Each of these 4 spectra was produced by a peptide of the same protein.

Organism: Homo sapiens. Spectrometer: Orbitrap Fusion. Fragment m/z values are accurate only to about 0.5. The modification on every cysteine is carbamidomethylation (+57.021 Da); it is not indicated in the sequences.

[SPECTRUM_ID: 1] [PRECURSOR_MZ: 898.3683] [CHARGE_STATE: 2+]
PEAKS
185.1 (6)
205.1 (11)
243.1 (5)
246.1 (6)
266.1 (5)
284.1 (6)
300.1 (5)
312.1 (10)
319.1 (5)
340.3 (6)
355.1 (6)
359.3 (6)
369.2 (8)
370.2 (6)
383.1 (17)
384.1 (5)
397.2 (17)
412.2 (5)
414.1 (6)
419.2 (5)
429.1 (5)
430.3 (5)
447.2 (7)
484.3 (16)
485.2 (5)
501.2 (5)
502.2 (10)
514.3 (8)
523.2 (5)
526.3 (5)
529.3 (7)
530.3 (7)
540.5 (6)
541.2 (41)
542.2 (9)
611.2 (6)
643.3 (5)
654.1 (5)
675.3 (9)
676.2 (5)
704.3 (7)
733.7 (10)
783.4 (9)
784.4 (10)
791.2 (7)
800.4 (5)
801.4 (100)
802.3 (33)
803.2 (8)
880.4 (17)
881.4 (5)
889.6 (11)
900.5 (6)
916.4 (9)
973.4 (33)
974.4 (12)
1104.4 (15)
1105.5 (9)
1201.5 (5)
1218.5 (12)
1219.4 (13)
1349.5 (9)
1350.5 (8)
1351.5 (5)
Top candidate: M[Oxidation]GGGGAMNMGDPYGSGGQK[Label:13C(6)15N(2)] - confident
Interpreted peaks: y3 (340.3) | y4 (397.2) | y5 (484.3) | y6 (541.2) | y7 (704.3) | y8 (801.4) | y9 (916.4) | y10 (973.4) | y11 (1104.4) | y12 (1218.5) | y13 (1349.5) | b2 (205.1) | b4 (319.1) | b6 (447.2) | b10 (880.4) | y2-NH3 (266.1) | y6-H2O (523.2) | y8-H2O (783.4) | y8-NH3 (784.4) | y12-NH3 (1201.5) | b6-H2O (429.1) | a6 (419.2) | y13²⁺ or b8-NH3 (675.3) | precursor-H2O²⁺ (889.6) | y5 iso1 (485.2) | y6 iso1 (542.2) | y8 iso1 (802.3) | b10 iso1 (881.4) | y10 iso1 (974.4) | y11 iso1 (1105.5) | y13 iso1 (1350.5)

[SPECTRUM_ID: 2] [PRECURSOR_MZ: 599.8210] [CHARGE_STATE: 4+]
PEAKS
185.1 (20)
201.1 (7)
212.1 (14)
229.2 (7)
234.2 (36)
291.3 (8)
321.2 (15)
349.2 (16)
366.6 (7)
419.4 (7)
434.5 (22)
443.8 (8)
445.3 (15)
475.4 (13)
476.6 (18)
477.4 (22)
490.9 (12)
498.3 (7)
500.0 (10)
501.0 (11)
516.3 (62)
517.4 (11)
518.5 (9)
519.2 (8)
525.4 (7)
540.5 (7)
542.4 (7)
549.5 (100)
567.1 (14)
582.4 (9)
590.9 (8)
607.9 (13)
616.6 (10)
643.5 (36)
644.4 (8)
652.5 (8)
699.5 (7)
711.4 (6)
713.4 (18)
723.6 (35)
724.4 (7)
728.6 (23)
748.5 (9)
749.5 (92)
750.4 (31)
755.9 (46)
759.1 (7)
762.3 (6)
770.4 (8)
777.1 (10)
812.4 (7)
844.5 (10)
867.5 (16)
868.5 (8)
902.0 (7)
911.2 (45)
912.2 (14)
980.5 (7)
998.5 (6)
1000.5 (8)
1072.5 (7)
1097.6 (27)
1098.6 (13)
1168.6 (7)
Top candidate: MPGGPK[Label:13C(6)15N(2)]PGGGPGLSTPGGHPK[Label:13C(6)15N(2)]PPHR[Label:13C(6)15N(4)] - confident
Interpreted peaks: y1 (185.1) | y3 (419.4) | y4 (516.3) | y5 (652.5) | y6 (749.5) | y7²⁺ (443.8) | y9 (1000.5) | y9²⁺ (501.0) | y10 (1097.6) | y10²⁺ (549.5) | y12²⁺ (643.5) | y14²⁺ (728.6) | y15²⁺ (777.1) | y19²⁺ (911.2) | y19³⁺ (607.9) | y23³⁺ (723.6) | b2 (229.2) | b10 (844.5) | b12 (998.5) | b12²⁺ (500.0) | b20³⁺ (582.4) | y4-H2O (498.3) | y19-H2O²⁺ (902.0) | b8-NH3 (713.4) | b9-NH3 (770.4) | b12-H2O²⁺ (490.9) | a2 (201.1) | b18²⁺ or y24³⁺ (755.9) | y4 iso1 (517.4) | y6 iso1 (750.4) | y10 iso1 (1098.6)

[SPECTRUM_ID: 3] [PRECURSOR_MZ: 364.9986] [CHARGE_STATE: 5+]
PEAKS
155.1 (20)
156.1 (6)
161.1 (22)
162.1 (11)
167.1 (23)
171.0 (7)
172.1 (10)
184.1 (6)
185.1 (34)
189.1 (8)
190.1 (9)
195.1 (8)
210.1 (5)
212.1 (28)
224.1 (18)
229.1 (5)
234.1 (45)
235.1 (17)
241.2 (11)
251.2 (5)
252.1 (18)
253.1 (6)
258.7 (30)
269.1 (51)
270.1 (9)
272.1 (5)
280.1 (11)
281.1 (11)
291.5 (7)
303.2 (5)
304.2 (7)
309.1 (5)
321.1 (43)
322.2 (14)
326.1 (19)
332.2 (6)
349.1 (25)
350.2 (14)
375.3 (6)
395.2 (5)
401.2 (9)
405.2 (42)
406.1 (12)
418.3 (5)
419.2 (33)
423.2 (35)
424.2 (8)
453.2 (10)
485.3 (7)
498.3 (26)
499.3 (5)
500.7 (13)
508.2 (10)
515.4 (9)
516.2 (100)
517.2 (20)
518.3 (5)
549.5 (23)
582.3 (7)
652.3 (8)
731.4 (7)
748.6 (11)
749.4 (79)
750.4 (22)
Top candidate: PGGGPGLSTPGGHPK[Label:13C(6)15N(2)]PPHR[Label:13C(6)15N(4)] - confident
Interpreted peaks: y1 (185.1) | y2 (322.2) | y3 (419.2) | y3²⁺ (210.1) | y4 (516.2) | y4²⁺ (258.7) | y5 (652.3) | y6 (749.4) | y6²⁺ (375.3) | y10²⁺ (549.5) | b2 (155.1) | b3 (212.1) | b4 (269.1) | b6 (423.2) | y1-H2O (167.1) | y2-H2O (304.2) | y3-H2O (401.2) | y4-H2O (498.3) | y6-H2O (731.4) | b4-H2O (251.2) | b6-H2O (405.2) | a3 (184.1) | a4 (241.2) | a6 (395.2) | a7 (508.2) | y9²⁺ or b17³⁺ (500.7) | b6-H2O iso1 (406.1) | b6 iso1 (424.2) | y4 iso1 (517.2)

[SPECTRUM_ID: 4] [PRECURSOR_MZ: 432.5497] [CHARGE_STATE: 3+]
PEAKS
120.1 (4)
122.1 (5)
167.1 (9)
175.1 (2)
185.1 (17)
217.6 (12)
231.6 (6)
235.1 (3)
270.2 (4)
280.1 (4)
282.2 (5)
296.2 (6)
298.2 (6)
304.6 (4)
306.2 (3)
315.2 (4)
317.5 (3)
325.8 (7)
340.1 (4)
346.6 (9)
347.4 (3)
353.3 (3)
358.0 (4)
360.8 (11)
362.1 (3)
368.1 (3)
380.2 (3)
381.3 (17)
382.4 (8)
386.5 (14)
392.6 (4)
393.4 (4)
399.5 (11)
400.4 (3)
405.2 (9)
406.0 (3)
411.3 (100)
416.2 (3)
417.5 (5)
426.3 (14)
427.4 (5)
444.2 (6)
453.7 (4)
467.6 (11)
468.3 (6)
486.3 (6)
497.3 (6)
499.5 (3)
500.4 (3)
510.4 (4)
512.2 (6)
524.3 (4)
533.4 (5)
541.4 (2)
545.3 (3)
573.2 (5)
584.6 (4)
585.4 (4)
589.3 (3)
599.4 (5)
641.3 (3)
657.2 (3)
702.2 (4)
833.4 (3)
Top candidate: R[Label:13C(6)15N(4)]R[Label:13C(6)15N(4)]EEEMM[Oxidation]IR[Label:13C(6)15N(4)] - probable or R[Label:13C(6)15N(4)]R[Label:13C(6)15N(4)]EEEM[Oxidation]MIR[Label:13C(6)15N(4)] - unlikely
Same sequence; the site is what is uncertain.
Interpreted peaks for the leading candidate: y1 (185.1) | y2 (298.2) | b5²⁺ (360.8) | b6²⁺ (426.3) | y1-H2O or b2²⁺ (167.1)

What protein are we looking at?
Splicing factor, proline- and glutamine-rich (SFPQ, P23246).

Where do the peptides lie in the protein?
MPGGPKPGGGPGLSTPGGHPKPPHR (212-236), PGGGPGLSTPGGHPKPPHR (218-236), RREEEMMIR (573-581), MGGGGAMNMGDPYGSGGQK (612-630).

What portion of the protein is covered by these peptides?
Coverage = 53/707 residues = 7%.